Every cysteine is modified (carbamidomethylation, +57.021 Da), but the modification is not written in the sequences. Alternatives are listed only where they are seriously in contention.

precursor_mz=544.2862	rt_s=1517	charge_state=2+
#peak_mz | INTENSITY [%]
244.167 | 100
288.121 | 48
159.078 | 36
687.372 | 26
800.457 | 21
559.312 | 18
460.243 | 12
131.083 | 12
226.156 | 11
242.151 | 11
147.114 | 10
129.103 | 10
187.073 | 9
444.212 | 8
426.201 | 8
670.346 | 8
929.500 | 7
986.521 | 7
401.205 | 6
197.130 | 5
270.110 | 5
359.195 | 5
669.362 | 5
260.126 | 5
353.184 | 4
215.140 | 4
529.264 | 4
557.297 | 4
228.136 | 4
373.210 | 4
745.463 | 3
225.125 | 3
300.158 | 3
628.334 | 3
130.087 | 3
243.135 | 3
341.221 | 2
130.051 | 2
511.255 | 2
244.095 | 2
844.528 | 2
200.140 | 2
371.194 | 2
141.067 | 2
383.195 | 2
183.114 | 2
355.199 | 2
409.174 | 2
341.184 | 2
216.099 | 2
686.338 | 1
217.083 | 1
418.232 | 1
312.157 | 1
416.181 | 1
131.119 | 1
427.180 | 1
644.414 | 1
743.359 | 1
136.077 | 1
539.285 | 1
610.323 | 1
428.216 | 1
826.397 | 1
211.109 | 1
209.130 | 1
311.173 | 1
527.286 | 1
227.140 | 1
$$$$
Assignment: TGEIQVTDPK, 99%
Chemical formula: C46H78N12O18
Calculated mass: 1086.5557 Da
Error: +2.0 ppm
Share of listed intensity explained: 89%
Residues whose order the peaks leave open: none
Labelled peaks: 147.114 is y1 | 244.167 is y2 | 359.195 is y3 | 460.243 is y4 | 559.312 is y5 | 687.372 is y6 | 800.457 is y7 | 929.500 is y8 | 986.521 is y9 | 159.078 is b2 | 288.121 is b3 | 401.205 is b4 | 529.264 is b5 | 628.334 is b6 | 129.103 is y1-H2O | 130.087 is y1-NH3 | 226.156 is y2-H2O | 227.140 is y2-NH3 | 341.184 is y3-H2O | 669.362 is y6-H2O | 670.346 is y6-NH3 | 141.067 is b2-H2O | 270.110 is b3-H2O | 383.195 is b4-H2O | 511.255 is b5-H2O | 610.323 is b6-H2O | 826.397 is b8-H2O | 131.083 is a2 | 260.126 is a3 | 373.210 is a4 | 187.073 is GE internal | 200.140 is QV-CO internal | 215.140 is EI-CO internal | 217.083 is TD internal | 225.125 is EI-H2O internal | 228.136 is QV internal | 242.151 is IQ internal | 243.135 is EI internal | 300.158 is GEI internal | 341.221 is IQV internal | 353.184 is EIQ-H2O internal | 371.194 is EIQ internal | 428.216 is GEIQ internal | 444.212 is QVTD internal

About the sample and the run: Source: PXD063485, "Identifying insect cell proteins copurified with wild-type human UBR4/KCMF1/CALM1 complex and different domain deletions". This sample is of Trichoplusia ni origin. Recorded for this sample: strain: High Five cells; material: purified recombinant human UBR4/KCMF1/CALM1 complex with copurified insect proteins; extract: HisTrap affinity and size-exclusion purification. Digestion of the proteins employed trypsin. Fragmentation: HCD; instrument: Orbitrap Exploris 480.